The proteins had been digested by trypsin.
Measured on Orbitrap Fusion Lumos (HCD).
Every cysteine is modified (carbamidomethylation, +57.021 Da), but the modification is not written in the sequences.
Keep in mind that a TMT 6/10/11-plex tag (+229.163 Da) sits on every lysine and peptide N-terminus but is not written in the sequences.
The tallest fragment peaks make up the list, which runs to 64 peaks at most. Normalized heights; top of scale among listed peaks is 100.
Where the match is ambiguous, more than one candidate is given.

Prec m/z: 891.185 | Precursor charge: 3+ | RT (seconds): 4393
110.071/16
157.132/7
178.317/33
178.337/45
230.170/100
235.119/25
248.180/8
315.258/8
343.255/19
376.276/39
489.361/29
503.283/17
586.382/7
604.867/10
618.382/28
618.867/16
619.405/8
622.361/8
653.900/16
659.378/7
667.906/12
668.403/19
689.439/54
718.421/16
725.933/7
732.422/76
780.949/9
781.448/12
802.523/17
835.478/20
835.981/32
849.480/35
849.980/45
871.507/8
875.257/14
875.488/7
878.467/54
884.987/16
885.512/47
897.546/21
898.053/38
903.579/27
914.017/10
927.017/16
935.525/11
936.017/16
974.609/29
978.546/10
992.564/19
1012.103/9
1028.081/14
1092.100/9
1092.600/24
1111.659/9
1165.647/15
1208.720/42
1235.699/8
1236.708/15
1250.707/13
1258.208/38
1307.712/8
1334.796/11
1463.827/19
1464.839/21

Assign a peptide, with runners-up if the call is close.
LCFLDKVEPHATIAEIK
Reliability: secure

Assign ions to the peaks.
imm(H) = 110.071, intact tag = 230.170, internal PH = 235.119, a1 = 315.258, b1 = 343.255, y1 = 376.276, y2 = 489.361, b2 = 503.283, y9++ = 604.867, a3 = 622.361, b7-NH3++ = 659.378, b7++ = 667.906, b7++ iso1 = 668.403, y4 = 689.439, b8++ = 732.422, b9++ = 780.949, b9++ iso1 = 781.448, y5 = 802.523, b10++ = 849.480, b10++ iso1 = 849.980, b5 = 878.467, b11++ = 884.987, prec-NH3+++ = 885.512, y12++ = 897.546, y12++ iso1 = 898.053, y6 = 903.579, b12-NH3++ = 927.017, b12++ = 935.525, y7 = 974.609, b15++ = 1092.100, y8 = 1111.659, y9 = 1208.720, b6 = 1235.699, b7 = 1334.796, b8 = 1463.827, b8 iso1 = 1464.839

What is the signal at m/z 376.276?
That peak, m/z 376.276, is y1: the last residue (K), charge 1+.